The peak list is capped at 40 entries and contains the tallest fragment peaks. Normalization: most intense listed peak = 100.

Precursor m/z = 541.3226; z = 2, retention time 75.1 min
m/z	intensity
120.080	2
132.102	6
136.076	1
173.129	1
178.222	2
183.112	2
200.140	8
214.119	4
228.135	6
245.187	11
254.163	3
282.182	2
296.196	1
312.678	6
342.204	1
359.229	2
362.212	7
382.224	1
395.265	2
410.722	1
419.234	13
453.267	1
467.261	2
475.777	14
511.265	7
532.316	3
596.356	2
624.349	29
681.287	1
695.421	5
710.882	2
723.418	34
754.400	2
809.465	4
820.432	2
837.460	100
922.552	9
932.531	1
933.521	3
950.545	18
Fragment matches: y1 +L 132.102; y2 +L 245.187; y3 +N 359.229; b2 +RP 254.163; b3 +Q 382.224; b4 +E 511.265; b5 +L 624.349; b5^2+ 312.678; b6 +V 723.418; b6^2+ 362.212; b7 +N 837.460; b7^2+ 419.234; b8 +L 950.545; b8^2+ 475.777; y3-NH3 342.204; b7-NH3 820.432; b7-NH3^2+ 410.722; b8-H2O 932.531; b8-NH3 933.521; b8-NH3^2+ 467.261; a5 596.356; a6 695.421; a7 809.465; a8 922.552; p-H2O^2+ 532.316; NL-CO internal 200.140; VN internal 214.119; NL internal 228.135
Peptide candidates:
1. RPQELVNLL 99%
PTMs: none
Precursor mass error: +1.4 ppm
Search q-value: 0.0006
Organism: Bos taurus
Precursor neutral mass: 1080.631 Da
Specificity: one end was not made by the enzyme
Stretches of unproven order: R1-P2

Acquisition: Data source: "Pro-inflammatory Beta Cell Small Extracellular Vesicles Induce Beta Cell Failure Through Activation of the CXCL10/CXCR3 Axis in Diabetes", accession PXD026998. Sample species: Mus musculus. Sample details: strain: MIN6; material: small extracellular vesicles from beta cells. Proteins were cut into peptides with trypsin. Setup: Orbitrap Fusion Lumos, HCD.